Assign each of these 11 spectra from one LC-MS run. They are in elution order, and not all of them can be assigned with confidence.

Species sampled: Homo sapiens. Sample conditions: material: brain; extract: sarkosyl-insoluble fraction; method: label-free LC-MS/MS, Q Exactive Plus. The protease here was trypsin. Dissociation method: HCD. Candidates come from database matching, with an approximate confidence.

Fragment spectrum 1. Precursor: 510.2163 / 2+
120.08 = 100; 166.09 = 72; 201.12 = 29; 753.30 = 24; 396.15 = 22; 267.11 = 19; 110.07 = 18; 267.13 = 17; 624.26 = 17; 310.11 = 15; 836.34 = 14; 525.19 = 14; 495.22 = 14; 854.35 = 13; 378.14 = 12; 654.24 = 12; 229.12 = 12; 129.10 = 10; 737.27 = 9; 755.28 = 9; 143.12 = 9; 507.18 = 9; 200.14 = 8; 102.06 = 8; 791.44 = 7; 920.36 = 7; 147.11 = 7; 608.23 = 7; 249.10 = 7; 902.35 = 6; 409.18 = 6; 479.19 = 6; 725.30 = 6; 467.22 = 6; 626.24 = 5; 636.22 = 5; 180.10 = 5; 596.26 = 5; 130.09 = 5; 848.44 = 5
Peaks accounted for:
- y1, 147.11
- b2, 201.12
- y1-H2O, 129.10
- y1-NH3, 130.09
- immonium E, 102.06
- immonium H, 110.07
Match: TVHDEC(+57.02)MK [0.30] / another sequence or form [0.70]

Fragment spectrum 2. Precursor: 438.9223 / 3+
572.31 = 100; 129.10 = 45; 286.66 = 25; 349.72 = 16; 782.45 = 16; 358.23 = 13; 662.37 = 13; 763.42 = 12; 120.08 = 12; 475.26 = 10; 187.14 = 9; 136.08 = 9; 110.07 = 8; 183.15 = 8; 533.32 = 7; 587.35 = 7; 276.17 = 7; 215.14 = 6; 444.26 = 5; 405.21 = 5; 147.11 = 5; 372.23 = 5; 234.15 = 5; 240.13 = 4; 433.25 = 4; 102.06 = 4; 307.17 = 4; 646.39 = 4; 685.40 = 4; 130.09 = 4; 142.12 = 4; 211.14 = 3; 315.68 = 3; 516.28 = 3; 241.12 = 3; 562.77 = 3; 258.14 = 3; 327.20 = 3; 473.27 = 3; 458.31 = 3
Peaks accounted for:
- y1, 147.11
- y2, 234.15
- y7^2+, 444.26
- y1-H2O, 129.10
- y1-NH3, 130.09
- prec-NH3^3+, 433.25
- immonium E, 102.06
Match: LRGTWEKLPSK [0.35] / another sequence or form [0.65]

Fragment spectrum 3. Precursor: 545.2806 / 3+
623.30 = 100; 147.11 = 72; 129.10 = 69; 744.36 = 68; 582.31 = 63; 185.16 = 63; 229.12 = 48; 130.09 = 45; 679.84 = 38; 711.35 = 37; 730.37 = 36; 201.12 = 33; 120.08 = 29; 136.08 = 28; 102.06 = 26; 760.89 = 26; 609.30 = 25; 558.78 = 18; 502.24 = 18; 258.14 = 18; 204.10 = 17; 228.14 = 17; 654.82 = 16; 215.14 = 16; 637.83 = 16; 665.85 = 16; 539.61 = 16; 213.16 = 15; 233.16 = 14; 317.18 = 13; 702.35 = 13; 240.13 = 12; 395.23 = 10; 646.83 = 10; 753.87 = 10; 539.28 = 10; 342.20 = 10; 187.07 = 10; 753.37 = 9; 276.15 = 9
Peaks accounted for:
- y1, 147.11
- y2, 276.15
- b8^2+, 502.24
- b9^2+, 558.78
- b10^2+, 623.30
- b11^2+, 679.84
- b12^2+, 744.36
- y1-H2O, 129.10
- y1-NH3, 130.09
- y2-H2O, 258.14
- y10-NH3^2+, 609.30
- y12-H2O^2+, 730.37
- prec-H2O^3+, 539.28
- int(NL), 228.14
- immonium E, 102.06
- immonium F, 120.08
- prec-H2O^3+ isotope, 539.61
Match: RENFERGNLELEK [0.90]
Bond coverage: 5 of 12

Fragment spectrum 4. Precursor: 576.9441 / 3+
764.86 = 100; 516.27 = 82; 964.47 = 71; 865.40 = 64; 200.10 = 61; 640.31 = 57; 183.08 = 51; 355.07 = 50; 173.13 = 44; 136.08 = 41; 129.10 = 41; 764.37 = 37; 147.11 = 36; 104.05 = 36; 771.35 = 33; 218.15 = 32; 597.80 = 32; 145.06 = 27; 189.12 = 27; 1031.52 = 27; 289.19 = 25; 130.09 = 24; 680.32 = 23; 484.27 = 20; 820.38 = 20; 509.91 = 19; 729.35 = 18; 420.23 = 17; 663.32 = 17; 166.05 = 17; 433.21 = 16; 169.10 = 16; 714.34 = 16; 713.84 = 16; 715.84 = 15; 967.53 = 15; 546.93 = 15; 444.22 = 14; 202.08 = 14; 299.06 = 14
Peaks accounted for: -
Match: no reliable match

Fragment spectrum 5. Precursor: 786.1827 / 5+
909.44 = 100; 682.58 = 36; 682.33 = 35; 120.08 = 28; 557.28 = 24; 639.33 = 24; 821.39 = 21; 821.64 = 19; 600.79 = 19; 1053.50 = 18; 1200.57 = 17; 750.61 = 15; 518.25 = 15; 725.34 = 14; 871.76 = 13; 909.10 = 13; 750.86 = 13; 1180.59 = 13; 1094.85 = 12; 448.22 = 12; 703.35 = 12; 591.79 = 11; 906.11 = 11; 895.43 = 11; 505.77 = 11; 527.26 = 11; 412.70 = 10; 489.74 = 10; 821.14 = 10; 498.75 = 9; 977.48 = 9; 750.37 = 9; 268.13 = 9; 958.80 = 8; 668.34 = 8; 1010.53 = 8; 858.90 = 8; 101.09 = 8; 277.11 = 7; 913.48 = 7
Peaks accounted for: -
Match: no reliable match

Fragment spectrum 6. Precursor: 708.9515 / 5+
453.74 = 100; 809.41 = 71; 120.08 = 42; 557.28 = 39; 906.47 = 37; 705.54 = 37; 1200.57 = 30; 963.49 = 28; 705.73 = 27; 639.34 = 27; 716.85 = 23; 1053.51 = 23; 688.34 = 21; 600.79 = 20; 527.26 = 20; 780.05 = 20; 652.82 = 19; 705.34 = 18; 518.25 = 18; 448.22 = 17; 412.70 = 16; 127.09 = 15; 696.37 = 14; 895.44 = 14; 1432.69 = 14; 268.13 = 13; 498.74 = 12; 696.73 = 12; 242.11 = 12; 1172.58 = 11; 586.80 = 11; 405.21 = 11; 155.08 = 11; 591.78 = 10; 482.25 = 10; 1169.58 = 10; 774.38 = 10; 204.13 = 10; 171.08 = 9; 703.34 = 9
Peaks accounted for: -
Match: unassigned

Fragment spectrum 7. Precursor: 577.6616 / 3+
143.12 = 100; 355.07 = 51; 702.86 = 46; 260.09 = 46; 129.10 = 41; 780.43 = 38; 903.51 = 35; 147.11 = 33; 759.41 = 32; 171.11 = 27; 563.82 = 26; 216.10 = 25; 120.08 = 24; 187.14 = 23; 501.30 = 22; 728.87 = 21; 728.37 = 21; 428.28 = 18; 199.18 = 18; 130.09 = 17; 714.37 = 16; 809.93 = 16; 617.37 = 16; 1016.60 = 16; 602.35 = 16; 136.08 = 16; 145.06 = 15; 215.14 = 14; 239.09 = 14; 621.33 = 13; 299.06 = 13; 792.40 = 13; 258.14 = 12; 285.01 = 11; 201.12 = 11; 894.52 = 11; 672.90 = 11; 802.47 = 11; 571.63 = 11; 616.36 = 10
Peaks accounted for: -
Match: unidentified
Several fragments fit a peptide of similar m/z: GISQTNLITTVTPEKK, 3+, precursor 577.33. Ions: y1 147.11, b2 171.11, b3 258.14, y4 501.30, y5 602.35, y7 802.47, y8 903.51, y9 1016.60

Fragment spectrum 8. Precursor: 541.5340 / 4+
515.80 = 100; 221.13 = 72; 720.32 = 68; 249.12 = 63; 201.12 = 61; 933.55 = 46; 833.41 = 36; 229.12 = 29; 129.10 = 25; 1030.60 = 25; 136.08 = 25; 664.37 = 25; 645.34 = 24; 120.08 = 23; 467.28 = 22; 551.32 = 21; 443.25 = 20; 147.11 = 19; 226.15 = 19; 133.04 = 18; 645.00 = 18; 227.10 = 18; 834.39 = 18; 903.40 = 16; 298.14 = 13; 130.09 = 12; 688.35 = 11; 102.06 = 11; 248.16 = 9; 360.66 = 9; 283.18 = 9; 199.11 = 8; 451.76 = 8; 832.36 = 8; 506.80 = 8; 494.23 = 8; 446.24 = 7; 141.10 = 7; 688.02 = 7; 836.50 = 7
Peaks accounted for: -
Match: no peptide assigned

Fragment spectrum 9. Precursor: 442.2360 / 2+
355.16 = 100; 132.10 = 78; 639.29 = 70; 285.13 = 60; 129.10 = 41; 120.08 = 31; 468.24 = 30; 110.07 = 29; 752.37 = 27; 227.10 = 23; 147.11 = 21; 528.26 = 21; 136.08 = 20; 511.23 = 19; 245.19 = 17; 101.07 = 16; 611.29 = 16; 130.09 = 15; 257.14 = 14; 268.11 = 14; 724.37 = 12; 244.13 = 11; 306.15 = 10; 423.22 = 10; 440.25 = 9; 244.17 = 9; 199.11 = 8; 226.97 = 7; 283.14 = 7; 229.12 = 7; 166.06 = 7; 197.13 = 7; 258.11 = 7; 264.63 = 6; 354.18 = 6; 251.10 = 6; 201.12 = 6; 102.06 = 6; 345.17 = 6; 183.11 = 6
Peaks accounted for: -
Match: none found

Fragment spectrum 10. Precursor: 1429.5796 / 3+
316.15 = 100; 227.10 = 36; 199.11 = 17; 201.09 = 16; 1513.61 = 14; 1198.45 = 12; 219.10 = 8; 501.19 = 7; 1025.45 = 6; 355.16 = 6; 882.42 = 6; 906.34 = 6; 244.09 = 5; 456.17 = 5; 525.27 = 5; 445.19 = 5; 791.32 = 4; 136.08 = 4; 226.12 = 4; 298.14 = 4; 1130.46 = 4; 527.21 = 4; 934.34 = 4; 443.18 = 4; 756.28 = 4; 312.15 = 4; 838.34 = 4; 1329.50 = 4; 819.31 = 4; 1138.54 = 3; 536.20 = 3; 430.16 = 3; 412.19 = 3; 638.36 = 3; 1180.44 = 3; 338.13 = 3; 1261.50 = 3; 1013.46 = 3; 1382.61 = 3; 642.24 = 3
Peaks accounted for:
- y2, 219.10
- y3, 316.15
- y4, 445.19
- b2, 244.09
- b4, 430.16
- b5, 501.19
- b10, 1025.45
- b11, 1138.54
- b13, 1382.61
- y2-H2O, 201.09
- y3-H2O, 298.14
- int(EP-CO), 199.11
- int(PQ), 226.12
- int(EP), 227.10
- int(PVD), 312.15
- int(PQE), 355.16
- int(PQEG), 412.19
- int(PSEE), 443.18
- int(PDNE), 456.17
- int(PQEGI), 525.27
- int(PDNEA), 527.21
- int(QDYE), 536.20
- immonium Y, 136.08
Match: NEEGAPQEGILEDMPVDPDNEAYEMPSEEGYQDYEPEA [0.90]
Bond coverage: 9 of 37

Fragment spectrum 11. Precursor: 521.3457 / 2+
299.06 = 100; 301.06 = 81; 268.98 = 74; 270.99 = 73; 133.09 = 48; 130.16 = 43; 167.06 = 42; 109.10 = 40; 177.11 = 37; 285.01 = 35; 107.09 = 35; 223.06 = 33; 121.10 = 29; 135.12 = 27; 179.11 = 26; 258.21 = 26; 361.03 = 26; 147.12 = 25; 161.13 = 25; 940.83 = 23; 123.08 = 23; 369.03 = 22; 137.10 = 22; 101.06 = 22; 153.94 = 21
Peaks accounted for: -
Match: no peptide assigned